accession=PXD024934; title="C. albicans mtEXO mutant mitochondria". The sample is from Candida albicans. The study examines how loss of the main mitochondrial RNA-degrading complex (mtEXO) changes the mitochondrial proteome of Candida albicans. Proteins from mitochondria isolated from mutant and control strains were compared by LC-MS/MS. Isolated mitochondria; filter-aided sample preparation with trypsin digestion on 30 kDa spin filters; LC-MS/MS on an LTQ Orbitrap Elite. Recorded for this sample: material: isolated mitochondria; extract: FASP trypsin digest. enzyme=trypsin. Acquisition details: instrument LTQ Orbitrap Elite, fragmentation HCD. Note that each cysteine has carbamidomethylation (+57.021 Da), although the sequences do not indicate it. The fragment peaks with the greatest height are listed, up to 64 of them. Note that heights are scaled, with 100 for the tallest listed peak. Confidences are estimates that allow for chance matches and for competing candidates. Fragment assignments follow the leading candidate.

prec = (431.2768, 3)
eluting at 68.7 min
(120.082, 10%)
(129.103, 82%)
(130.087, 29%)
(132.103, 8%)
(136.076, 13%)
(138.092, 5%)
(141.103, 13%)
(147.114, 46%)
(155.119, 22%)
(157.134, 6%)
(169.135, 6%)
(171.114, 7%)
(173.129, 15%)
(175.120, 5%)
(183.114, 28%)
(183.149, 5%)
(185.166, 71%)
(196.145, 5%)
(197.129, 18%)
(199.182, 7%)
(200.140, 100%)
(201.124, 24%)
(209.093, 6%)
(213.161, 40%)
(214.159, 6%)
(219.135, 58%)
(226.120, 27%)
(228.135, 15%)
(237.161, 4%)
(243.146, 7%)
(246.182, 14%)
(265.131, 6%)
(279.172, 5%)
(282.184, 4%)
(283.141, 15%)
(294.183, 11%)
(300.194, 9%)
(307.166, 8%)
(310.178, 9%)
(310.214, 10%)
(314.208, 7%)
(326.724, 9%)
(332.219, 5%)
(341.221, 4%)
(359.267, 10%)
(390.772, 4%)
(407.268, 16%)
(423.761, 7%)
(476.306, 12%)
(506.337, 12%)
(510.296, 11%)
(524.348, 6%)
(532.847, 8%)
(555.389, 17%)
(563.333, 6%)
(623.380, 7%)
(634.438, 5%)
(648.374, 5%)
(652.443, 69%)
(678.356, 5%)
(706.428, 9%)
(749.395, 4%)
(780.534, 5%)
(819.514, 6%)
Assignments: 147.11 -> y1; 246.18 -> y2; 359.27 -> y3; 555.39 -> y5; 652.44 -> y6; 326.72 -> y6++; 780.53 -> y7; 390.77 -> y7++; 476.31 -> y9++; 532.85 -> y10++; 228.14 -> b2; 341.22 -> b3; 129.10 -> y1-H2O; 130.09 -> y1-NH3; 200.14 -> a2; 294.18 -> internal PPV; 310.21 -> internal PVL; 407.27 -> internal PPVL; 506.34 -> internal PPVLV
Peptide call: NLLGNKPPVLVK
Certainty: 0.99
Also possible: none found
Mods: none
Elemental formula: C60H106N16O15
Precursor error: +4.8 ppm
Matched intensity: 46%
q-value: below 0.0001
Protein: Dihydroorotate dehydrogenase (quinone), mitochondrial (URA9, Q874I4)
Order not shown by the fragments: N1-L2, G4-N5, P8-V9